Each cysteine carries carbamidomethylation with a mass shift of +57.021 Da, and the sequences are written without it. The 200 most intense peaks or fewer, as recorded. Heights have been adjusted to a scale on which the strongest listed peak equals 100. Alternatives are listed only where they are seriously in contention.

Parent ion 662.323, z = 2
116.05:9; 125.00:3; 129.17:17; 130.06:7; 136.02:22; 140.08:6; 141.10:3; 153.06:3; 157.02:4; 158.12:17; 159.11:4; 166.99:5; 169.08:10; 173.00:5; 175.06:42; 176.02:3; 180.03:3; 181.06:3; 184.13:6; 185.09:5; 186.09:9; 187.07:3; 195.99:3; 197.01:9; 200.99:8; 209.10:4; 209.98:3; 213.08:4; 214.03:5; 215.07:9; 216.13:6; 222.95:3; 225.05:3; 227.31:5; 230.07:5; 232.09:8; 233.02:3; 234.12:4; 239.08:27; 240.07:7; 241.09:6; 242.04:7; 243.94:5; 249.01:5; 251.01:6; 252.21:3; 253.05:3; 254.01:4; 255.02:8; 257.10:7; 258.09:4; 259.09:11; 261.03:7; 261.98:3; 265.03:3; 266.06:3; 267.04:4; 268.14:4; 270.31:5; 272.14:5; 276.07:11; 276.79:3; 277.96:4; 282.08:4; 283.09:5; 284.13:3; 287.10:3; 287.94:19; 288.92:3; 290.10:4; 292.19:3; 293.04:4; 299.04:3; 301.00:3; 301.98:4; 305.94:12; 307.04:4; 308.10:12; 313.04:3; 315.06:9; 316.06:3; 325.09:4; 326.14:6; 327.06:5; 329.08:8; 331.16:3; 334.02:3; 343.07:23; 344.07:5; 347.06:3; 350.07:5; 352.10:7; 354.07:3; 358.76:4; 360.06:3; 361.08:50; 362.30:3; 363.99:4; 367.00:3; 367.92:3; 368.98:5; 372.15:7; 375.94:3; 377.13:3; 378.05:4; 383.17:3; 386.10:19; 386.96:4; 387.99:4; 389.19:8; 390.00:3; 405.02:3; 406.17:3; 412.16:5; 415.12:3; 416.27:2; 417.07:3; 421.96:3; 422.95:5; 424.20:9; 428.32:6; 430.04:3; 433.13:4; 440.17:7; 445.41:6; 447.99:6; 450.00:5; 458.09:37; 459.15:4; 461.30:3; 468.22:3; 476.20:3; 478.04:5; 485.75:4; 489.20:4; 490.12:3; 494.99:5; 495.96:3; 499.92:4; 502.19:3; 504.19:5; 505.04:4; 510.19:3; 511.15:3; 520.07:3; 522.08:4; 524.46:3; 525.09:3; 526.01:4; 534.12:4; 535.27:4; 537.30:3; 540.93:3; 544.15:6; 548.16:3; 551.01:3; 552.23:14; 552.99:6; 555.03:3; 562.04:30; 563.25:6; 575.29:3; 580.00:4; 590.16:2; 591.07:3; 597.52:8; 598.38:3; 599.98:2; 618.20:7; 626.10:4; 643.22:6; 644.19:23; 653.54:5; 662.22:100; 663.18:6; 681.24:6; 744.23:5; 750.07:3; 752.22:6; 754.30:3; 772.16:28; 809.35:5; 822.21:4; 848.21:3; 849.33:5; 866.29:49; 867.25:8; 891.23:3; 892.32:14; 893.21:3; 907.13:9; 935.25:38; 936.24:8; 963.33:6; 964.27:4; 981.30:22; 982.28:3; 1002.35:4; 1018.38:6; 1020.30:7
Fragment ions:
m/z 175.06: y1 +R
m/z 276.07: y2 +T
m/z 389.19: y3 +L
m/z 552.23: y4 +Y
m/z 681.24: y5 +E
m/z 752.22: y6 +A
m/z 809.35: y7 +G
m/z 866.29: y8 +G
m/z 981.30: y9 +D
m/z 343.07: b3 +EGR
m/z 458.09: b4 +D
m/z 643.22: b7 +GGA
m/z 772.16: b8 +E
m/z 935.25: b9 +Y
m/z 157.02: y1-H2O
m/z 372.15: y3-NH3
m/z 849.33: y8-NH3
m/z 963.33: y9-H2O
m/z 325.09: b3-H2O
m/z 326.14: b3-NH3
m/z 440.17: b4-H2O
m/z 754.30: b8-H2O
m/z 315.06: a3
m/z 136.02: imm Y
m/z 459.15: b4 13C
m/z 867.25: y8 13C
m/z 936.24: b9 13C
m/z 964.27: y9-H2O 13C
m/z 982.28: y9 13C
Possible identities:
1. EGRDGGAEYLTR (firm, 99%)
Mods: none; Matched intensity: 28%; Backbone bonds with an ion: 9 of 11; Neutral mass: 1322.631 Da

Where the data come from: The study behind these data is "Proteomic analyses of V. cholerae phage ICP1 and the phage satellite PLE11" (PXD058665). The study's record names Vibrio cholerae O1 biovar El Tor str. N16961 and Vibrio phage ICP1_2006_E. Conditions of this sample: strain: ICP1_2006_Dha_E deltaCRISPR deltacas2-3; material: purified ICP1 virions; genotype: PLE-negative host; treatment: infection with ICP1_2006_Dha_E deltaCRISPR deltacas2-3 at MOI 2.5. The peptides result from digestion with trypsin. The mass spectrometer used was Orbitrap Fusion Lumos, with HCD as the fragmentation method. Low-resolution MS/MS; allow 0.5 m/z on fragment masses.